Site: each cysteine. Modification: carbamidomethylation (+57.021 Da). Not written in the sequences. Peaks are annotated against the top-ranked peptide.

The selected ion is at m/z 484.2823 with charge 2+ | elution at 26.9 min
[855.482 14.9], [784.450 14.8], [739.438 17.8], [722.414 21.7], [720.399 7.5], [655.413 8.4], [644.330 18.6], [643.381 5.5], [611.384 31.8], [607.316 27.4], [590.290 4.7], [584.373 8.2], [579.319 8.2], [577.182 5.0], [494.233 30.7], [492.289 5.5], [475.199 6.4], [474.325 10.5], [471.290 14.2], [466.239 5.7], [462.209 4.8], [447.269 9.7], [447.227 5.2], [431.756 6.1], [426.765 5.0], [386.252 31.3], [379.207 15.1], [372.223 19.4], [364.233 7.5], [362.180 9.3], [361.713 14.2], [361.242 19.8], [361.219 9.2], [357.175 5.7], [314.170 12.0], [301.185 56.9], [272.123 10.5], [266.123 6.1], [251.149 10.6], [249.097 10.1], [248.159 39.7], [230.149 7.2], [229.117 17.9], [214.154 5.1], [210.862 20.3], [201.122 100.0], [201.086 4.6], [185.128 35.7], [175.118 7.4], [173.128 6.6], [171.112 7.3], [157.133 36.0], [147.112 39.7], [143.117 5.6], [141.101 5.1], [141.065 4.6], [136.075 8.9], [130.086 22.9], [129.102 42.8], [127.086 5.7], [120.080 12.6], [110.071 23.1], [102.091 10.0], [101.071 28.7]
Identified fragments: 147.112 [y1] | 248.159 [y2] | 361.242 [y3] | 474.325 [y4] | 611.384 [y5] | 739.438 [y6] | 426.765 [y7^2] | 229.117 [b2] | 357.175 [b3] | 494.233 [b4] | 607.316 [b5] | 720.399 [b6] | 129.102 [y1-H2O] | 130.086 [y1-NH3] | 230.149 [y2-H2O] | 722.414 [y6-NH3] | 361.219 [y6-H2O^2] | 361.713 [y6-NH3^2] | 590.290 [b5-NH3] | 201.122 [a2] | 466.239 [a4] | 579.319 [a5] | 251.149 [HI internal] | 266.123 [QH internal] | 364.233 [HII internal] | 379.207 [LQH internal] | 492.289 [LQHI internal] | 101.071 [Imm-Q] | 110.071 [Imm-H]
Ranked matches:
1) DLQHIITK: 99%
Mods: none | Formula: C43H74N12O13 | Theoretical neutral mass: 966.5498 Da | Share of listed intensity explained: 57% | Bonds covered: 7 of 7 | Protein: PC3-like endoprotease variant B (LOC116304938, A0A6P8ITN1) | Position in protein: 421-428 | Observed mass: 966.550 Da | Order not shown by the fragments: none

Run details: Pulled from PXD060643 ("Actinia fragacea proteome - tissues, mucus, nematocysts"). Derived from Actinia fragacea. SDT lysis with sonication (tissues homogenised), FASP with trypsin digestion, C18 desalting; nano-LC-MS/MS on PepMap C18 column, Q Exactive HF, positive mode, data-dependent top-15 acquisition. The proteins were cleaved with trypsin. Instrument used: Q Exactive HF.